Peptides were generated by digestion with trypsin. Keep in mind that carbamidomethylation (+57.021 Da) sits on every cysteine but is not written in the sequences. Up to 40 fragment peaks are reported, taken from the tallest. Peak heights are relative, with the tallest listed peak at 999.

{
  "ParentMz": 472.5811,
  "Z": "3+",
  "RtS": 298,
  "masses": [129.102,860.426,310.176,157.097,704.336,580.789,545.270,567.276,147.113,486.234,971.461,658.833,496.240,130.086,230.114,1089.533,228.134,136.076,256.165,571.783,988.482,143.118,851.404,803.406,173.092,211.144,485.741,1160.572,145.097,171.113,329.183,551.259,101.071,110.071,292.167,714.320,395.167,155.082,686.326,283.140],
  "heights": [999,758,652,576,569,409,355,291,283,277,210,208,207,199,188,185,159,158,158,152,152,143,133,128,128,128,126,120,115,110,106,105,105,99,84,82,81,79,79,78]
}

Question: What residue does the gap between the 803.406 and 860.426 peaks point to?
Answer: Spacing 57.020 -> glycine (G), residue mass 57.021.

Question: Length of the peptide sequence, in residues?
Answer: The peptide has 14 residues.

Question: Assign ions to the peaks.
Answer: y1 = 147.113 | y2 = 310.176 | y4 = 496.240 | y5 = 567.276 | y6 = 704.336 | y7 = 803.406 | y8 = 860.426 | y9 = 988.482 | y10 = 1089.533 | y10++ = 545.270 | y11 = 1160.572 | y11++ = 580.789 | y13++ = 658.833 | b2 = 157.097 | b3 = 256.165 | y1-NH3 = 130.086 | y2-H2O = 292.167 | y6-H2O = 686.326 | y9-NH3 = 971.461 | y9-H2O++ = 485.741 | y9-NH3++ = 486.234 | y11-H2O++ = 571.783 | a2 = 129.102 | int(VA-CO) = 143.118 | int(AT-CO) = 145.097 | int(AT-H2O) = 155.082 | int(VA) = 171.113 | int(AT) = 173.092 | int(GVA) = 228.134 | int(TQ) = 230.114 | int(GVAT) = 329.183 | int(HAGE) = 395.167 | imm Q = 101.071 | imm H = 110.071 | imm Y = 136.076

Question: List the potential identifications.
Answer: VGVATQGVHAGEYK - 99%

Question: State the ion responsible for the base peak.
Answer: Assignment for m/z 129.102: a2, i.e. the first 2 residues (VG), charge 1+, minus CO.